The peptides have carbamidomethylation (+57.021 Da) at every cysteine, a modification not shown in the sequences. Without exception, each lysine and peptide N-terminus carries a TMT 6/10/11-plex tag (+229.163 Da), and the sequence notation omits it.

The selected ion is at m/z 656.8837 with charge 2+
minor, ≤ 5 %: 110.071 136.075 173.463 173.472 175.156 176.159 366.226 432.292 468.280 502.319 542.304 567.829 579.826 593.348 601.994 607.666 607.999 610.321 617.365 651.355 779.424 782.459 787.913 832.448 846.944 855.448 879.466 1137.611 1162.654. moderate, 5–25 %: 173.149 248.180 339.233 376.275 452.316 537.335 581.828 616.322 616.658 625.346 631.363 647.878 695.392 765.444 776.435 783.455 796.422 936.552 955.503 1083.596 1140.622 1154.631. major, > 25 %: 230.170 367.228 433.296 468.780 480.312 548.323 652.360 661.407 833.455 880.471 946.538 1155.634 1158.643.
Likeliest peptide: VAHEVDGK
Chance of being right: 80%
Assignments: 433.30 [y2] | 880.47 [b6] | 230.17 [tag ion] | 548.32 [y3] | 765.44 [b5] | 647.88 [precursor-18^2+] | 376.28 [y1] | 776.44 [y5] | 537.34 [b3] | 110.07 [immonium H]

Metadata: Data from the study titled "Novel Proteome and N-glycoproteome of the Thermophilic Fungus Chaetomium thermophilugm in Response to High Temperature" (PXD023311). Organism of origin: Thermochaetoides thermophila. Experimental condition: strain: CGMCC 3.17990; material: mycelium; medium: CCM medium; time: 3 days growth; temperature: 30, 50 and 55 °C mixed in one TMT set; fraction: 12. Protein digestion was performed with trypsin. Acquisition: HCD on Q Exactive Plus.